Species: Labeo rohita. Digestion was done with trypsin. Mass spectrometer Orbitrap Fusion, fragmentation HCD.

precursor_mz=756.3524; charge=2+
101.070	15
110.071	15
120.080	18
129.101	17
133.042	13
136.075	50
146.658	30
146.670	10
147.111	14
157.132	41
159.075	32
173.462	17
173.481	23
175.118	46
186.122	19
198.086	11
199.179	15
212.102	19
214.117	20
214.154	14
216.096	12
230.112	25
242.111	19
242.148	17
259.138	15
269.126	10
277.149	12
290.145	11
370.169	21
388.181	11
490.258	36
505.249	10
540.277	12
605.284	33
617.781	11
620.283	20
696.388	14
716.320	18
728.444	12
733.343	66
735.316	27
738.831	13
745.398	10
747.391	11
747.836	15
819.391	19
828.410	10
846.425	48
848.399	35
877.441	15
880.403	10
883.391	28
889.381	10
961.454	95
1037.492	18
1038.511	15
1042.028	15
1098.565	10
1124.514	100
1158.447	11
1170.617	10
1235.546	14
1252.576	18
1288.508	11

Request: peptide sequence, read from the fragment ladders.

Precursor record: m/z 756.3524 | charge 2+ | neutral mass 1510.690 Da.

y series, reading in from the C-terminus, initial value water plus a proton (19.018):
y1 175.118: +156.100 = R
y2 290.145: +115.027 = D
y4 490.258: +200.113 = tentatively L/I + S, or T + V, order unknown
y5 605.284: +115.026 = D
y6 733.343: +128.059 = Q
y7 846.425: +113.082 = L/I
y8 961.454: +115.029 = D
y9 1124.514: +163.060 = Y
y10 1252.576: +128.062 = Q
Step from the final y ion to the whole peptide (MH+): 259.12 = tentatively K + M, order unknown

For the b series, read from the N-terminus and start from a proton (1.007):
b2 159.075: +158.068 = tentatively A + S, or G + T, order unknown
b4 388.181: +229.106 = tentatively Q + T, order unknown

Joining the ladders at b 159.075 and y 1252.576: 101.05 = T

Reading, N- to C-terminus: (158.068 Da)TQYDLQD(200.113 Da)DR (unresolved stretches are given as masses). L stands for leucine or isoleucine, which have the same mass.

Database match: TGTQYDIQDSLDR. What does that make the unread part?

TG accounts for the 158.068 gap (calc. 158.069).
SL accounts for the 200.113 gap (calc. 200.116).
Calculated mass 1510.690 Da; observed 1510.690 Da.

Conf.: firm
Fragment annotation: 1124.514 is y9+, 961.454 is y8+, 733.343 is y6+, 136.075 is imm Y, 846.425 is y7+, 175.118 is y1+, 490.258 is y4+, 605.284 is y5+, 159.075 is b2+, 230.112 is internal TQ, 370.169 is b4-H2O+, 212.102 is internal TQ-H2O, 242.111 is b3-H2O+, 1252.576 is y10+, 716.320 is y6-NH3+, 242.148 is internal IQ, 101.070 is imm Q, 747.836 is p-NH3++, 1235.546 is y10-NH3+, 214.154 is internal IQ-CO, 617.781 is y10-H2O++, 290.145 is y2+, 388.181 is b4+, 828.410 is y7-H2O+